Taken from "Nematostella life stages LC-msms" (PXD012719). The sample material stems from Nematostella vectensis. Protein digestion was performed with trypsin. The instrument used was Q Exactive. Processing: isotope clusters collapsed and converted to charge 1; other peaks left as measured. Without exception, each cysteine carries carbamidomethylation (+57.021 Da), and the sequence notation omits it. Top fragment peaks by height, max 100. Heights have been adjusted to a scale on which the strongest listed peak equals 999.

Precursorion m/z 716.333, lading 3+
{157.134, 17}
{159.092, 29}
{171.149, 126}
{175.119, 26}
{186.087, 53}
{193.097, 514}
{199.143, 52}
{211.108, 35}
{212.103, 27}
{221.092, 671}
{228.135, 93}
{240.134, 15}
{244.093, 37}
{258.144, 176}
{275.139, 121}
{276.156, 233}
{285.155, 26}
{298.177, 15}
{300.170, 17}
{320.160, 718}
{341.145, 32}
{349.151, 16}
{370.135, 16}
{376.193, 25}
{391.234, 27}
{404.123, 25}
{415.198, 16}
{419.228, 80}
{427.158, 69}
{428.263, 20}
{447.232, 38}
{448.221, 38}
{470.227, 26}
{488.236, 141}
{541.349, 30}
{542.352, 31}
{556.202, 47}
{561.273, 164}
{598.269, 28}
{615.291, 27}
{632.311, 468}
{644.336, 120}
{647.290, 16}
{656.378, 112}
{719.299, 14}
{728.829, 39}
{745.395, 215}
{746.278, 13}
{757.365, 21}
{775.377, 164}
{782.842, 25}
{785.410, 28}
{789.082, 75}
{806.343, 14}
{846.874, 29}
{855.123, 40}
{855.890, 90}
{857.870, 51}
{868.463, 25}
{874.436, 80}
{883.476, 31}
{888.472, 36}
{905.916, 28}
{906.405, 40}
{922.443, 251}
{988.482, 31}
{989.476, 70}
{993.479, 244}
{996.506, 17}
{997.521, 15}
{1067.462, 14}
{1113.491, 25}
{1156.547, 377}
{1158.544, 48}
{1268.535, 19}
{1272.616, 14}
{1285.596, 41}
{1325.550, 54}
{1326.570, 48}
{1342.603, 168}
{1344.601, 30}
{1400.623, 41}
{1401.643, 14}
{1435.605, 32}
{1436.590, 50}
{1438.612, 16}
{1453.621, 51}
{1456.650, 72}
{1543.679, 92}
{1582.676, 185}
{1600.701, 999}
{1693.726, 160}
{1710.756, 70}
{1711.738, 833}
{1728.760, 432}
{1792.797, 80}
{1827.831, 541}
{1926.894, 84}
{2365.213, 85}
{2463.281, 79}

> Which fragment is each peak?
y2 276.156 | y4 488.236 | y5 644.336 | y6 775.377 | y7 922.443 | y8 993.479 | y9 1156.547 | y10 1285.596 | y11 1342.603 | y12 1456.650 | y12^2+ 728.829 | y13 1543.679 | y14 1600.701 | y15 1728.760 | y16 1827.831 | y17 1926.894 | b2 221.092 | b3 320.160 | b4 419.228 | y2-H2O 258.144 | y4-H2O 470.227 | y6-H2O 757.365 | y15-H2O 1710.756 | y15-NH3 1711.738 | a2 193.097 | a4 391.234 | int VV-CO 171.149 | int QG 186.087 | int VV 199.143 | int VQ 228.135 | int VQG 285.155

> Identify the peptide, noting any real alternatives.
GYVVQGSNGEYAFMRPDEK
Reliability: confident

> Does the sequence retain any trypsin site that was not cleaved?
No, none.

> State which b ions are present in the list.
b2, b3 and b4.